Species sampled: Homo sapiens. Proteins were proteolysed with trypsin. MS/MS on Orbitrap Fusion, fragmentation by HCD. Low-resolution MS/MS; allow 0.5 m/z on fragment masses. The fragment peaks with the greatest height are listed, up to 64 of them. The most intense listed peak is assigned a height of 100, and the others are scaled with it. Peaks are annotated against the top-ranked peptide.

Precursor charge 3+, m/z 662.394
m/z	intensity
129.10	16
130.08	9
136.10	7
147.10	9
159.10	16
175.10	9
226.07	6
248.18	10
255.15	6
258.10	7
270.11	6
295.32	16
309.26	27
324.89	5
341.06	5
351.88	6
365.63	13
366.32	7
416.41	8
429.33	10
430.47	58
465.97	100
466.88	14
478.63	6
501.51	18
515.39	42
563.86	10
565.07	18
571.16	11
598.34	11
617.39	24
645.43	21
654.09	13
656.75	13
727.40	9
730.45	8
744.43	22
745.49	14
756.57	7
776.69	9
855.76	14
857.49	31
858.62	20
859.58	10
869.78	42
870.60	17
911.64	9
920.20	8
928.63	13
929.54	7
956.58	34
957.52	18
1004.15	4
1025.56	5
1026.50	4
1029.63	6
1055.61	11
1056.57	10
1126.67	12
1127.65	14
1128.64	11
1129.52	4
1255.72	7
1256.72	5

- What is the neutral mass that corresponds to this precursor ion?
  Taking the proton mass 1.00728 off the m/z and then multiplying by 3 gives 1984.160 Da.

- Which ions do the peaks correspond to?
  147.10 → y1+
248.18 → y2+
744.43 → y7+
857.49 → y8+
429.33 → y8++
956.58 → y9+
478.63 → y9++
1055.61 → y10+
1126.67 → y11+
563.86 → y11++
1255.72 → y12+
270.11 → b2+
617.39 → b5+
309.26 → b5++
730.45 → b6+
430.47 → b7++
465.97 → b8++
1029.63 → b9+
515.39 → b9++
565.07 → b10++
756.57 → b14++
869.78 → b16++
920.20 → b17++
129.10 → y1-H2O+
727.40 → y7-NH3+
656.75 → prec-H2O+++
957.52 → y9+ isotope
1256.72 → y12+ isotope

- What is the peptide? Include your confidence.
  - IRLPHLEAVVIGRGPETK [0.99]

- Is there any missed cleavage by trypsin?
  2 found, after R2 and R13.

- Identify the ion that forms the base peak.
  m/z 465.97 corresponds to b8++, i.e. the first 8 residues (IRLPHLEA), charge 2+.

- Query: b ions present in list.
  b2, b5, b6, b7, b8, b9, b10, b14, b16 and b17.

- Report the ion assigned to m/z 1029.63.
  For m/z 1029.63, the assignment is b9+: the first 9 residues (IRLPHLEAV), charge 1+.